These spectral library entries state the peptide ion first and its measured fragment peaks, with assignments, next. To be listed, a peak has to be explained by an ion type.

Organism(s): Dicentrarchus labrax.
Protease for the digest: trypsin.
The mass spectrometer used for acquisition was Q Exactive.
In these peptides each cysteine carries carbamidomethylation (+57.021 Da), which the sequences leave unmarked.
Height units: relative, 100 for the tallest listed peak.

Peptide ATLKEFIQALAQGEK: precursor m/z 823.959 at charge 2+
120.081	8	immonium F
129.103	100	y1-H2O
130.087	8	y1-NH3
145.098	4	a2
147.113	12	y1
155.082	7	b2-H2O
173.093	9	b2
200.103	6	internal-QA
242.150	12	internal-IQ
242.187	24	internal-LK
258.146	8	y2-H2O
268.166	20	b3-H2O
313.188	6	internal-IQA
333.177	21	y3
371.230	5	internal-LKE
414.272	5	b4
443.226	8	y4-H2O
444.208	12	y4-NH3
461.237	17	y4
518.298	6	internal-LKEF
525.305	15	b5-H2O
532.274	34	y5
543.315	25	b5
645.357	17	y6
672.373	5	b6-H2O
681.375	15	y12^2+
690.383	12	b6
716.395	24	y7
737.917	6	y13^2+
803.469	8	b7
814.956	6	precursor-H2O^2+
826.444	4	y8-H2O
827.429	15	y8-NH3
844.454	29	y8
957.538	30	y9
1002.562	5	b9
1104.607	44	y10
1115.645	4	b10
1215.640	8	y11-H2O
1233.651	45	y11
1361.746	11	y12
Match confidence: near certain, 99%

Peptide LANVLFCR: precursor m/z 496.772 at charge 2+
72.081	13	immonium V
86.097	100	immonium L/I
87.056	13	immonium N
112.087	2	immonium R-NH3
120.081	9	immonium F
157.134	29	a2
158.092	2	y1-NH3
175.119	12	y1
185.128	18	b2
186.087	5	internal-AN
186.124	15	internal-NV-CO
214.119	6	internal-NV
285.155	2	internal-ANV
299.171	14	b3
318.123	5	y2-NH3
335.149	5	y2
370.245	4	a4
398.240	2	b4
465.191	2	y3-NH3
482.218	17	y3
595.302	28	y4
694.369	7	y5
808.414	10	y6
879.445	3	y7
Match confidence: near certain, 99%